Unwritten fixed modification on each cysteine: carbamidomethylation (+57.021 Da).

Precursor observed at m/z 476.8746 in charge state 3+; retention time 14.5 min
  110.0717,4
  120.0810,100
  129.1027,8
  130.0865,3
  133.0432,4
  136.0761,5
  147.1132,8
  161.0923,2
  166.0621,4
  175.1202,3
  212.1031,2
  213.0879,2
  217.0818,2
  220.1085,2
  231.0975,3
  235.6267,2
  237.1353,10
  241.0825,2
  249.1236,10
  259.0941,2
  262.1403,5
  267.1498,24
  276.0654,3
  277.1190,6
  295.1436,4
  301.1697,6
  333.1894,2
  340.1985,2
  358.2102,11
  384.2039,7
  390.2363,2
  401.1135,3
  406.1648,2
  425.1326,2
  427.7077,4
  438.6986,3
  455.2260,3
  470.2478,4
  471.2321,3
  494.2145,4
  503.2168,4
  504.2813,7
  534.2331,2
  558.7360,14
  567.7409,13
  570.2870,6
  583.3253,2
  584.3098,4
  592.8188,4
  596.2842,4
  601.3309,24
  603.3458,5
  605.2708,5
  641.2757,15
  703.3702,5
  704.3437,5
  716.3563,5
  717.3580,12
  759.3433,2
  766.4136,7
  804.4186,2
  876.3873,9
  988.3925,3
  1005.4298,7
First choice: FFEECDPNKDK
ID confidence: secure
Next best: none
Modified residues: only the fixed ones
Share of listed intensity explained: 70%
Backbone bonds with an ion: 10 of 10
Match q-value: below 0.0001
Source protein: SPARC-like protein 1 (SPARCL1, Q14515)
Location: 630-640
Neutral mass: 1427.602 Da
Order not shown by the fragments: none
Interpreted peaks: 147.1132: y1, 262.1403: y2, 390.2363: y3, 504.2813: y4, 601.3309: y5, 301.1697: y5++, 716.3563: y6, 876.3873: y7, 438.6986: y7++, 1005.4298: y8, 503.2168: y8++, 567.7409: y9++, 641.2757: y10++, 295.1436: b2, 129.1027: y1-H2O, 130.0865: y1-NH3, 583.3253: y5-H2O, 584.3098: y5-NH3, 494.2145: y8-H2O++, 558.7360: y9-H2O++, 267.1498: a2, 212.1031: int PN, 213.0879: int DP, 231.0975: int EE-CO, 241.0825: int EE-H2O, 249.1236: int FE-CO, 259.0941: int EE, 276.0654: int CD, 277.1190: int FE, 340.1985: int PNK, 406.1648: int FEE, 455.2260: int DPNK, 120.0810: immonium F, 133.0432: immonium C(cam)

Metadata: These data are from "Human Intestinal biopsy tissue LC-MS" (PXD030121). The sample under study is from Homo sapiens. Sample conditions: material: colon biopsy tissue; clinical group: severe ulcerative colitis; treatment: none (no infliximab history). The peptides come from proteins digested with trypsin. Spectra were acquired by HCD fragmentation; the instrument was Orbitrap Exploris 480.